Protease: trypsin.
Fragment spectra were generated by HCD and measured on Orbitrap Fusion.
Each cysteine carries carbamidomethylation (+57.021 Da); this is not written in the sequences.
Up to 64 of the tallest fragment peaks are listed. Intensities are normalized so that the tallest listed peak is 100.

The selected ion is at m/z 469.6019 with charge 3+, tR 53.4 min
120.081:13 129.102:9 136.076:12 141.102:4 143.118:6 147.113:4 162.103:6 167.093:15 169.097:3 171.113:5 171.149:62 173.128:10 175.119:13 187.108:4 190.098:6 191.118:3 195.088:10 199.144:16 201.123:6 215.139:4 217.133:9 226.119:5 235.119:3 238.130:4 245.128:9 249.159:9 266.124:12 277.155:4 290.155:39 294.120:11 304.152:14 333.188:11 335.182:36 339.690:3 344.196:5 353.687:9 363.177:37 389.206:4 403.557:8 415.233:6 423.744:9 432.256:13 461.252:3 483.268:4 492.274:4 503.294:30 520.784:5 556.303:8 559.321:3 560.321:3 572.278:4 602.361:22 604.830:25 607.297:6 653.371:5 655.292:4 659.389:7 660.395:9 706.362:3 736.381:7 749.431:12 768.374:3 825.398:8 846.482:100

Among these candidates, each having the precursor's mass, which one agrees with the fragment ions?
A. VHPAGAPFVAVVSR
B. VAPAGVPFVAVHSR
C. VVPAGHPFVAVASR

Answer: C
Ion matches (b and y): 2 for A, 2 for B and 13 for C.

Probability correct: 0.99
Labelled peaks: 120.081: F immonium; 141.102: int(PA-CO); 143.118: int(VA-CO); 167.093: int(GH-CO); 169.097: int(PA); 171.113: int(VA); 171.149: a_2; 175.119: y_1; 195.088: int(GH); 199.144: b_2; 226.119: int(PAG); 235.119: int(HP); 245.128: y_2-NH3; 266.124: int(AGH); 333.188: y_3; 344.196: int(PFV); 363.177: int(PAGH); 403.557: y_12(3+); 415.233: y_4-NH3; 423.744: y_8(2+); 432.256: y_4; 483.268: y_9-H2O(2+); 492.274: y_9(2+); 503.294: y_5; 520.784: y_10(2+); 556.303: y_11(2+); 602.361: y_6; 604.830: y_12(2+); 607.297: int(PAGHPF); 749.431: y_7; 846.482: y_8